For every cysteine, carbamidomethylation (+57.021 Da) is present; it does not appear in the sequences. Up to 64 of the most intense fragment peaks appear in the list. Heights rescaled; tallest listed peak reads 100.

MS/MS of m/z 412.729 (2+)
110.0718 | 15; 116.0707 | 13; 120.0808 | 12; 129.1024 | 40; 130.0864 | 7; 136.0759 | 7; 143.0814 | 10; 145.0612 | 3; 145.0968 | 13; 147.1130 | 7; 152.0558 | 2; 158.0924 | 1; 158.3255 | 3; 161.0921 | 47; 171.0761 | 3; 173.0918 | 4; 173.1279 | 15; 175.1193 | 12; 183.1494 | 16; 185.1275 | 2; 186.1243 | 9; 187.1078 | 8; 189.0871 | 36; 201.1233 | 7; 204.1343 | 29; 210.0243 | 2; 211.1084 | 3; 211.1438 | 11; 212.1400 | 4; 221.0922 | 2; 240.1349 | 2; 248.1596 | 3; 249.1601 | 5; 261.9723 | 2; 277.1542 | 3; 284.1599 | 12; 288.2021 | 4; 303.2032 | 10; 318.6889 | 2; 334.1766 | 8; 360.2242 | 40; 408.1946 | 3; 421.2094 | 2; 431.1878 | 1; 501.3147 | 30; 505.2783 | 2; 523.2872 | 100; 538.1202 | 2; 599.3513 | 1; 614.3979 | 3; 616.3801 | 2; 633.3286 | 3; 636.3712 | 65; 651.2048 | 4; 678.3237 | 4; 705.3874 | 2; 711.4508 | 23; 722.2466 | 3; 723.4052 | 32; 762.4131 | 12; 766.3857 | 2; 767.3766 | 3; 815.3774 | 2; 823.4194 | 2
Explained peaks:
129.1024,y1-18
130.0864,y1-17
136.0759,immonium Y
147.1130,y1
161.0921,a2
171.0761,b2-18
173.1279,int SI-28
186.1243,y2-18
187.1078,y2-17
189.0871,b2
201.1233,int SI
204.1343,y2
221.0922,int YG
249.1601,int IY-28
277.1542,int IY
284.1599,b3-18
303.2032,y3
318.6889,y6^2
334.1766,int IYG
360.2242,y4
421.2094,int SIYG
523.2872,y5
636.3712,y6
705.3874,y7-18
723.4052,y7
Candidate sequences:
1. TSIYGVGK | near certain
Chemical formula: C37H61N9O12
Bond coverage: 7 of 7
Organism: Escherichia coli
Neutral mass: 823.443 Da
Cleavage: one end was not made by the enzyme
Order taken from the database: none

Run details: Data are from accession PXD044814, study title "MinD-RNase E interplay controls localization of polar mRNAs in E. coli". Source species: Escherichia coli. The sample: strain: chi1488 (minicell-producing); material: minicells (cell poles); extract: anti-GFP pull-down of MS2-GFP-bound RNA, on-bead tryptic digest. Digestion of the proteins employed trypsin. Instrument of acquisition: Q Exactive Plus. Charge deconvolution was applied to those fragments whose charge was readable.